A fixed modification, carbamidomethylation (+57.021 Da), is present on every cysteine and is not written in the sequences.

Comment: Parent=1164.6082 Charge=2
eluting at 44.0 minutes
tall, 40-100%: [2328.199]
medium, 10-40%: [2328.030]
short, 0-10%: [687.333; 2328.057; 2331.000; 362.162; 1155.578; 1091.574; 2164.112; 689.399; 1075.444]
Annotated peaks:
362.162	y3 +SQQ
687.333	y6 +PDL
1075.444	y10
689.399	b6
1091.574	b21(2+)
2164.112	b21-18
2328.199	parent
Peptide: YGLNIKPVILAADGSEPDLSQQ
Conf.: 60%
Not ruled out: other (40%)
Measured neutral mass: 2327.202 Da

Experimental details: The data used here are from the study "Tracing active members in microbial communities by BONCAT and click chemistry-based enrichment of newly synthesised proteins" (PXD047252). The study covers Saccharomyces cerevisiae and Escherichia coli str. K-12 substr. W3110. Experimental condition: extract: newly synthesised protein eluate (amino acid-blocked streptavidin beads). Protein cleavage by trypsin. Data acquired on Bruker Daltonics timsTOF series.